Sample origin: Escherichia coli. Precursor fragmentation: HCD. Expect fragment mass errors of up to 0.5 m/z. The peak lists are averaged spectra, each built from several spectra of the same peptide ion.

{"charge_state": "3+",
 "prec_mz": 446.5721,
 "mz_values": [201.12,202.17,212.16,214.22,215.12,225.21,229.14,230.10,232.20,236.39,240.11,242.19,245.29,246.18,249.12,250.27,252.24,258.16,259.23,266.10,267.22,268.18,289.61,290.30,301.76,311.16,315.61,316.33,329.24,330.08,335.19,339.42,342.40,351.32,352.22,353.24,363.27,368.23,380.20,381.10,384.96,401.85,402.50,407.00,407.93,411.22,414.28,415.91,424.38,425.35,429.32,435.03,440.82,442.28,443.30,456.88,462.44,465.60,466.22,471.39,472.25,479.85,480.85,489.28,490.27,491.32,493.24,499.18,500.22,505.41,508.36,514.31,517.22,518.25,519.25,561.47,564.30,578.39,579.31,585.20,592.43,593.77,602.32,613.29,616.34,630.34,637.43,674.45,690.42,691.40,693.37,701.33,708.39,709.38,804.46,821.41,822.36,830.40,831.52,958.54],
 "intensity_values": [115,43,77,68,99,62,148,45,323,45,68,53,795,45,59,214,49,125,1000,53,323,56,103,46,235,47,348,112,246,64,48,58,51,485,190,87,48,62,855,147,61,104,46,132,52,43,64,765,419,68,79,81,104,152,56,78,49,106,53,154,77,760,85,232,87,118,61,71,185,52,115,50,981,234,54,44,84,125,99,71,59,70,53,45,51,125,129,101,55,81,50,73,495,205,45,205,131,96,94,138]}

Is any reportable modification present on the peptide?
The answer is yes: a heavy SILAC label on L10.

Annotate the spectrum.
508.36 y4 | 637.43 y5 +E | 708.39 y6 +A | 821.41 y7 +L | 411.22 y7^2+ | 958.54 y8 +H | 266.10 b3 +HGA | 517.22 b5 +NH | 259.23 b5^2+ | 630.34 b6 +L | 315.61 b6^2+ | 701.33 b7 +A | 351.32 b7^2+ | 830.40 b8 +E | 415.91 b8^2+ | 491.32 y4-NH3 | 691.40 y6-NH3 | 499.18 b5-H2O | 500.22 b5-NH3 | 380.20 y3 or b4 | 479.85 b9^2+ or y8^2+ | 440.82 parent-H2O^3+ | 518.25 b5 iso1 | 709.38 y6 iso1 | 822.36 y7 iso1

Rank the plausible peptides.
HGANHLAEQL(+6.02)NK
Est. probability: 0.99

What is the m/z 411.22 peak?
Assignment for m/z 411.22: y7^2+, i.e. the last 7 residues (LAEQLNK), charge 2+.